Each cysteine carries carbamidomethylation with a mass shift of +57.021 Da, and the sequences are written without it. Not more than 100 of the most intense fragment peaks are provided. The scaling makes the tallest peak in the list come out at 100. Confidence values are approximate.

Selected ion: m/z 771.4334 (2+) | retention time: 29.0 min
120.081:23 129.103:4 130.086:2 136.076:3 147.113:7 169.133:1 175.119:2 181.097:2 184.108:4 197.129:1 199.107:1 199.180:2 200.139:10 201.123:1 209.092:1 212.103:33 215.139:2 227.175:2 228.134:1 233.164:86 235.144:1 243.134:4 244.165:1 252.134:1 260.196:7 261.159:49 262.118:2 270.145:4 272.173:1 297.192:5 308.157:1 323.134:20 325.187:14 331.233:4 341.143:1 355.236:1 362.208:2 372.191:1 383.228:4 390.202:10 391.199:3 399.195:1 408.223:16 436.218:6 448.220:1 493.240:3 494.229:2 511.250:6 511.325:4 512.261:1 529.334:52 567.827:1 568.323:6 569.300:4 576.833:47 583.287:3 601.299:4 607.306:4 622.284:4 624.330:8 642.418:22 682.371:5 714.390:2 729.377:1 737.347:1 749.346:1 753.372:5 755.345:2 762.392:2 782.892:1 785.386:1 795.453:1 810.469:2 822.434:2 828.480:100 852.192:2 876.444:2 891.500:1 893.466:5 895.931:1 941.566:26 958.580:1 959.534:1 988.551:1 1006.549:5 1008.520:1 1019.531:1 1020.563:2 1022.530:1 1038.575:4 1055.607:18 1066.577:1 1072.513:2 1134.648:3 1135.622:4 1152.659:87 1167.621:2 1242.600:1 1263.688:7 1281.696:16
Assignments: immonium F (120.081); y1-H2O (129.103); y1-NH3 (130.086); y1 (147.113); int(PT-H2O) (181.097); int(PN-CO) (184.108); int(PT) (199.107); int(NI-CO) (200.139); int(PN) (212.103); int(IQ[Deamidated]-CO) (215.139); int(NI) (228.134); a2 (233.164); int(IQ[Deamidated]) (243.134); int(PTA-H2O) (252.134); y2 (260.196); b2 (261.159); int(PTA) (270.145); int(PNI) (325.187); y3 (331.233); int(Q[Deamidated]PN) (341.143); a3 (362.208); b3-H2O (372.191); int(LPTA) (383.228); b3 (390.202); int(PNIGE) (511.250); y5-H2O (511.325); y5 (529.334); y11-H2O^2+ (567.827); y11-NH3^2+ (568.323); y11^2+ (576.833); b5-H2O (583.287); b5 (601.299); int(PNIGEL) (624.330); y6 (642.418); y8-H2O (810.469); y8 (828.480); y9 (941.566); y10-NH3 (1038.575); y10 (1055.607); y11-H2O (1134.648); y11 (1152.659); y12-H2O (1263.688); y12 (1281.696)
Putative peptide: FIQ[Deamidated]PNIGELPTALK
Match probability: 0.99
Modifications: deamidation on Q3
Calculated monoisotopic mass: 1540.8501 Da
Backbone bonds with an ion: 10 of 13
Source protein: Cytoskeleton-associated protein 5 (CKAP5, Q14008)
Residues: 893-906
Species: Homo sapiens
Neutral mass: 1540.852 Da

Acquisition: Origin (species): Homo sapiens. Experimental condition: run type: fraction series; strain: HEK293; material: cells; fraction: 14. The digest was prepared with trypsin. Fragmentation used: HCD.